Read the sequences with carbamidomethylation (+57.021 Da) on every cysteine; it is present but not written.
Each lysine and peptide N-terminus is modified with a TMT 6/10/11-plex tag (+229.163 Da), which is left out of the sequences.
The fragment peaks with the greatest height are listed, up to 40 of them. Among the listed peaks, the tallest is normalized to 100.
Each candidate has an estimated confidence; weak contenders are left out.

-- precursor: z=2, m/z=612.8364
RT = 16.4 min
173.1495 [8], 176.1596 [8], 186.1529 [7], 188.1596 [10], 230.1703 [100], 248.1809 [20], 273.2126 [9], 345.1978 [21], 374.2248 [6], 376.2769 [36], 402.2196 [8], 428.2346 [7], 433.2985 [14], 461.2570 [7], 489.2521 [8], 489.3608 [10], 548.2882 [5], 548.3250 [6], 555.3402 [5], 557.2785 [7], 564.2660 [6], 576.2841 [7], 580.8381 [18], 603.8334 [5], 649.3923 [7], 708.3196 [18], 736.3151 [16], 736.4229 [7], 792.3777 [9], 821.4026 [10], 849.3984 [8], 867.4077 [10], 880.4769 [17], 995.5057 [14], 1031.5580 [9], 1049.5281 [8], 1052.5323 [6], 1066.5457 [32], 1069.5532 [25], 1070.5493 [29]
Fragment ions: {"376.2769": "y(1) +K", "489.3608": "y(2) +L", "649.3923": "y(3) +C", "736.4229": "y(4) +S", "880.4769": "y(6) +GS", "345.1978": "b(1) +D", "402.2196": "b(2) +G", "489.2521": "b(3) +S", "576.2841": "b(4) +S", "736.3151": "b(5) +C", "849.3984": "b(6) +L", "374.2248": "a(2)", "461.2570": "a(3)", "548.2882": "a(4)", "708.3196": "a(5)", "821.4026": "a(6)", "603.8334": "precursor-H2O^2", "230.1703": "tag ion"}
Candidate sequences:
1. DGSSCLK (near certain)
Modifications: only the fixed ones
Elemental formula: C45[13C]8H91N11[15N]2O17S
Calculated monoisotopic mass: 1223.6586 Da
Explained intensity: 53%
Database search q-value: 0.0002
Measured neutral mass: 1223.658 Da

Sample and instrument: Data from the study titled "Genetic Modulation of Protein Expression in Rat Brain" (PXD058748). Organism of origin: Rattus norvegicus. The digestion used trypsin. For these measurements the instrument was Orbitrap Fusion and fragmentation was done by HCD.